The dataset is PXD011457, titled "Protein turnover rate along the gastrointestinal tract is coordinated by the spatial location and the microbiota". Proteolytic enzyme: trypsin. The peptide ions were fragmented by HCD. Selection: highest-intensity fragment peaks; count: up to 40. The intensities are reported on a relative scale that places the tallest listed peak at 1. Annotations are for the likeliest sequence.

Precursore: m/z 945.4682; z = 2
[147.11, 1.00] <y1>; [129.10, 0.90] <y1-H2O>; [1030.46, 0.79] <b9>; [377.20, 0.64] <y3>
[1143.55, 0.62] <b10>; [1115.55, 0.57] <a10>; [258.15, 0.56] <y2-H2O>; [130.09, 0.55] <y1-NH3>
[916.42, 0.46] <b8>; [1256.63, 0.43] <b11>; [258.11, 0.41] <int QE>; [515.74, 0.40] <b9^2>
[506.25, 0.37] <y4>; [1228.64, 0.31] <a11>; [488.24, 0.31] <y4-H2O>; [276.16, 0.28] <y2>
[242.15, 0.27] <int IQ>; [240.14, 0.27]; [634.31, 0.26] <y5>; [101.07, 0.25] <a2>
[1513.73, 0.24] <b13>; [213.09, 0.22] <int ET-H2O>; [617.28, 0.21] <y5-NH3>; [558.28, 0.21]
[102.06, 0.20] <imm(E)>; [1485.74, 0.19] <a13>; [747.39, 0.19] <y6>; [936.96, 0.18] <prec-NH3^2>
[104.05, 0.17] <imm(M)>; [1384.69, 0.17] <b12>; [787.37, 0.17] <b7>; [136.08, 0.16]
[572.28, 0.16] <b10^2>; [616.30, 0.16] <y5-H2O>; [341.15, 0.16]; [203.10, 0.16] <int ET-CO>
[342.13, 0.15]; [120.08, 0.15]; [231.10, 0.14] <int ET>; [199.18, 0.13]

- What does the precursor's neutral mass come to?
  Applying (m/z − 1.00728) × 2 yields 1888.922 Da.

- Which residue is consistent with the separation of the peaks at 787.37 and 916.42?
  Taking the difference yields 129.05, in agreement with glutamate (E), residue mass 129.04.

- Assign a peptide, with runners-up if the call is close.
  1. AGMERELENIIQETEK: very high, 99%

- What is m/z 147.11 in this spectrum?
  The ion observed at m/z 147.11 is y1. It represents the last residue (K), charge 1+.

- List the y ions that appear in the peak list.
  y1, y2, y3, y4, y5 and y6.

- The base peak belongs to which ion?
  Peak at m/z 147.11, assigned y1: the last residue (K), charge 1+.